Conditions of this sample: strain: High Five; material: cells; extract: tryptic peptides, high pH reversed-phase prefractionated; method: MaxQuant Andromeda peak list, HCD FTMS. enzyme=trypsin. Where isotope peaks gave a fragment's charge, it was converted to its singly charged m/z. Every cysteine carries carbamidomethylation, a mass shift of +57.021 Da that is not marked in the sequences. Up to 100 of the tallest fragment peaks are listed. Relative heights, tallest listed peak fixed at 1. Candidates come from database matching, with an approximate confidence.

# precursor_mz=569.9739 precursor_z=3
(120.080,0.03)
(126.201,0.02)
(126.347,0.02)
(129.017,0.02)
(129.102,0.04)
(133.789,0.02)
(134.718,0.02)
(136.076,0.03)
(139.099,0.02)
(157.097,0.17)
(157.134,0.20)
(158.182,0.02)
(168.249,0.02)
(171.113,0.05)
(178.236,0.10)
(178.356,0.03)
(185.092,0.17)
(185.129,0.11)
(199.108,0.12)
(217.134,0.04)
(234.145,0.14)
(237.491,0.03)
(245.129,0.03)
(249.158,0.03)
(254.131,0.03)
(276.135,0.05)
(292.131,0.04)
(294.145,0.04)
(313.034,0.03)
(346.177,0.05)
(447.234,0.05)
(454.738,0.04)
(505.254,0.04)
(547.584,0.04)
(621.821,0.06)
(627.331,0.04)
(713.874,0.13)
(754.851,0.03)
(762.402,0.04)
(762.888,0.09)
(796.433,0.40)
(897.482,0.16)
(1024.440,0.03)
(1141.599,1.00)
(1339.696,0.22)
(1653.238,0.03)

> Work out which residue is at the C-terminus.
Residue: lysine (K).

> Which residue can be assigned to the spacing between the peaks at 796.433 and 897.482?
Gap: 101.049 | Match: threonine (T) | Residue mass: 101.048

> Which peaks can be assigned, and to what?
120.080 [Imm-F], 129.102 [y(1)-H2O], 157.097 [int(PS-CO)], 157.134 [a(2)], 171.113 [int(PT-CO)], 185.092 [int(PS)], 185.129 [b(2)], 199.108 [int(PT)], 217.134 [int(PF-CO)], 234.145 [y(2)], 245.129 [int(PF)], 346.177 [int(TPF)], 621.821 [y(11)^2], 713.874 [y(13)^2], 762.402 [y(14)^2], 796.433 [y(7)], 897.482 [y(8)], 1141.599 [y(10)], 1339.696 [y(12)]

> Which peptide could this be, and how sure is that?
* ALPSPTPFTPPRPDSK (99%)

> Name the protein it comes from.
LOW QUALITY PROTEIN: zinc finger protein 608 (LOC118266081, A0A9R0EHM1, Spodoptera frugiperda), residues 392 to 407; it is shared, with other genes numbering 2.

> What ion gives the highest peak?
m/z 1141.599 is identified as y(10), representing the last 10 residues (PFTPPRPDSK), charge 1+.

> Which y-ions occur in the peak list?
y2, y7, y8, y10, y11, y12, y13 and y14.

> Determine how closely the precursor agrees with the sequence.
The theoretical m/z is 569.9737, which gives an error of +0.4 ppm.